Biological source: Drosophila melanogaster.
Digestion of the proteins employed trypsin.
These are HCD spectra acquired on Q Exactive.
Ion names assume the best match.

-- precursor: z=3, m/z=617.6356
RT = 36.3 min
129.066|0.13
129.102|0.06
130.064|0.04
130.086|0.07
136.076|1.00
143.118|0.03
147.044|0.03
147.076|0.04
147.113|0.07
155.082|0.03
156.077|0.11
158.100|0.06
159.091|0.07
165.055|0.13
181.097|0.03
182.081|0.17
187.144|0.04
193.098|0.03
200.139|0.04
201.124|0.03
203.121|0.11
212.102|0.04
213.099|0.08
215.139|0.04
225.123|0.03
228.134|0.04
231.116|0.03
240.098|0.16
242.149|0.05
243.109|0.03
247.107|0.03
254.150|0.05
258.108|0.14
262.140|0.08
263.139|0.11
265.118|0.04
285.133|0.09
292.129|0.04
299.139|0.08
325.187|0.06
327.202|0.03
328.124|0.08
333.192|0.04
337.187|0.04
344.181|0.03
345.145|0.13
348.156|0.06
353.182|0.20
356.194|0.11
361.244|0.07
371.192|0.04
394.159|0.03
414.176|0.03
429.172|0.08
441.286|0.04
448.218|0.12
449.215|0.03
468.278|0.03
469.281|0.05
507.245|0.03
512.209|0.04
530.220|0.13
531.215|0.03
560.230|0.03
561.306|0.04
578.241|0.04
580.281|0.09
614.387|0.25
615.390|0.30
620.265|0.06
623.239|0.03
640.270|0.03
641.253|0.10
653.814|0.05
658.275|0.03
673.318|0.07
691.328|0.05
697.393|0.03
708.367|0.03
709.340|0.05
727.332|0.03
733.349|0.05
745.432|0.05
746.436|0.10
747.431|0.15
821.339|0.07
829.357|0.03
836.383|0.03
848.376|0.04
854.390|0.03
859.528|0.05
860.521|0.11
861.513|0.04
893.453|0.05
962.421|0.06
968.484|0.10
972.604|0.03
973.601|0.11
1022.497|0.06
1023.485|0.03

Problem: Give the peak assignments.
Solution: 156.08 is y1 +H; 213.10 is y2 +G; 328.12 is y3 +D; 429.17 is y4 +T; 530.22 is y5 +T; 658.28 is y6 +Q; 821.34 is y7 +Y; 242.15 is b2 +IQ; 356.19 is b3 +N; 469.28 is b4 +I; 697.39 is b6 +VE; 512.21 is y5-H2O; 640.27 is y6-H2O; 641.25 is y6-NH3; 225.12 is b2-NH3; 327.20 is NIV internal; 136.08 is Imm-Y

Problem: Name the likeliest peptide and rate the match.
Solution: {"IQNIVELGYYQTTDGH": 0.99}

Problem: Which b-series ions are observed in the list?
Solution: b2, b3, b4 and b6.

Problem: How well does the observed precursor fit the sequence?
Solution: The calculated value is m/z 617.6355, and the resulting error is +0.2 ppm.